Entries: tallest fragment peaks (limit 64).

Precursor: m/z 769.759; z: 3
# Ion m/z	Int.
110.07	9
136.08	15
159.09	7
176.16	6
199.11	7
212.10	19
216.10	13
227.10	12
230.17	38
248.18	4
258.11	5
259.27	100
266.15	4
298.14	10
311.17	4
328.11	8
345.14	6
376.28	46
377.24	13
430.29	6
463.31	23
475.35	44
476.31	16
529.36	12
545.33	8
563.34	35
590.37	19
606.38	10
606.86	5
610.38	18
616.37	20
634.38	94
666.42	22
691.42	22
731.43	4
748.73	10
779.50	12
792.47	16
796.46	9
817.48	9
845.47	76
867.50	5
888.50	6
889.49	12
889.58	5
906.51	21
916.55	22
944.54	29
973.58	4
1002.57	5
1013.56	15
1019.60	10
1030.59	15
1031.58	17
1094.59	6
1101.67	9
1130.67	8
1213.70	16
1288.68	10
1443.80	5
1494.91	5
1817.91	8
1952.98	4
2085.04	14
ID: [+229.1629]-FVSAPNVSQELNTTDVK[+229.1629] - near certain
Molecular formula: C96[13C]8H169N23[15N]2O33
Calculated mass: 2306.2524 Da
Cleavages seen: 15 of 16
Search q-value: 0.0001
Species: Bacillus subtilis
Identified fragments: int. PN at 212.10 | int. SQ at 216.10 | whole tag at 230.17 | int. QE at 258.11 | int. PNV at 311.17 | int. SQE at 345.14 | y1+ at 376.28 | b1+ at 377.24 | y2+ at 475.35 | b2+ at 476.31 | b3-H2O+ at 545.33 | b3+ at 563.34 | y3+ at 590.37 | a4+ at 606.38 | b4-H2O+ at 616.37 | b4+ at 634.38 | y4+ at 691.42 | b5+ at 731.43 | y5+ at 792.47 | a6+ at 817.48 | b6+ at 845.47 | y6-H2O+ at 888.50 | y6-NH3+ at 889.49 | y6+ at 906.51 | a7+ at 916.55 | b7+ at 944.54 | y7-NH3+ at 1002.57 | b8-H2O+ at 1013.56 | y7+ at 1019.60 | b8+ at 1031.58 | b10+ at 1288.68
Looks chimeric with: [+229.1629]-TVVHLHGGVTPDDSDGYPEAWFSK[+229.1629], 4+, precursor 768.89. Ions: b2+ at 430.29 | y2+ at 463.31 | b3+ at 529.36 | y3+ at 610.38 | b4+ at 666.42 | b5+ at 779.50 | y4+ at 796.46 | y5+ at 867.50 | b7+ at 973.58

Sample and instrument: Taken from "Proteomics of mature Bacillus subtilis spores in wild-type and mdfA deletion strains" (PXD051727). Taxonomy: Bacillus subtilis PY79. Experimental condition: strain: PY79; material: mature spores; extract: high pH reversed-phase peptide fraction; fraction: 4. Digestion protease: trypsin. Acquisition was done on Orbitrap Fusion.